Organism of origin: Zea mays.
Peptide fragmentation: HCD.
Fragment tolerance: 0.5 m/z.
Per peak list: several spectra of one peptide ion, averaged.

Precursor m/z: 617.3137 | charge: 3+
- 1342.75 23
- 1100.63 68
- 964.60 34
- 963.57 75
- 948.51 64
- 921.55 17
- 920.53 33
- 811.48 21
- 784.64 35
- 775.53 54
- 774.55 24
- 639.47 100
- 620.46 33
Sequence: YTAATLEHGMHPPISPK
Assignment confidence: 90%
Modifications: none | Molecular formula: C83H128N22O24S | Calculated mass: 1848.9193 Da | Matched intensity: 50% | Backbone bonds with an ion: 4 of 16 | Residues whose order the peaks leave open: Y1-T5, L6-E7, G9-M10, H11-K17
Assignments:
ion	m/z
y7	775.53
y9 +GM	963.57
y10 +H	1100.63
y12 +LE	1342.75
y15-H2O^2+	784.64
y9 isotope	964.60